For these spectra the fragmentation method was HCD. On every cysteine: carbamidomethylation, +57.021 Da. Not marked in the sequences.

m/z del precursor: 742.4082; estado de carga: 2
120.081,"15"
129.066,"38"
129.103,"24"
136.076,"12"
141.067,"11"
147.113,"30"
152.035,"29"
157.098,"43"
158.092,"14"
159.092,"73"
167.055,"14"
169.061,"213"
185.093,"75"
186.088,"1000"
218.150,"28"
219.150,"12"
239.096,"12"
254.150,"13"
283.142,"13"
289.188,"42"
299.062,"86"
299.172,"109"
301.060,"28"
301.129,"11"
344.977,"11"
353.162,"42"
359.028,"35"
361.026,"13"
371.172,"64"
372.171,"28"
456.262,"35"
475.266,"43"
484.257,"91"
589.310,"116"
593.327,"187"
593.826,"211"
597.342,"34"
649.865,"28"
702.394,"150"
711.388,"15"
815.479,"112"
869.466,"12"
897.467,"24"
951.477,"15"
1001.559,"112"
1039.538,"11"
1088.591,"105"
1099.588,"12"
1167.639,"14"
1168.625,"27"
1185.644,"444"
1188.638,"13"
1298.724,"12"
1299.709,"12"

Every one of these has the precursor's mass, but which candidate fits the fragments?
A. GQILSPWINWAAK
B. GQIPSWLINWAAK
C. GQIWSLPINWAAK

B, sequence GQIPSWLINWAAK. Ion matches (b and y): 12 for A, 15 for B and 12 for C.

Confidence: 99%
Labelled peaks:
* 129.103 = y(1)-H2O
* 147.113 = y(1)
* 157.098 = int(PS-CO)
* 158.092 = a(2)
* 159.092 = W immonium
* 169.061 = b(2)-NH3
* 185.093 = int(PS)
* 186.088 = b(2)
* 218.150 = y(2)
* 289.188 = y(3)
* 299.172 = b(3)
* 301.129 = int(NW)
* 353.162 = int(PSW-H2O)
* 371.172 = int(PSW)
* 372.171 = int(NWA)
* 475.266 = y(4)
* 484.257 = int(IPSW)
* 589.310 = y(5)
* 593.327 = y(10)++
* 593.826 = y(10)++ 13C
* 597.342 = int(PSWLI)
* 649.865 = y(11)++
* 702.394 = y(6)
* 711.388 = int(PSWLIN)
* 815.479 = y(7)
* 1001.559 = y(8)
* 1088.591 = y(9)
* 1167.639 = y(10)-H2O
* 1168.625 = y(10)-NH3
* 1185.644 = y(10)
* 1298.724 = y(11)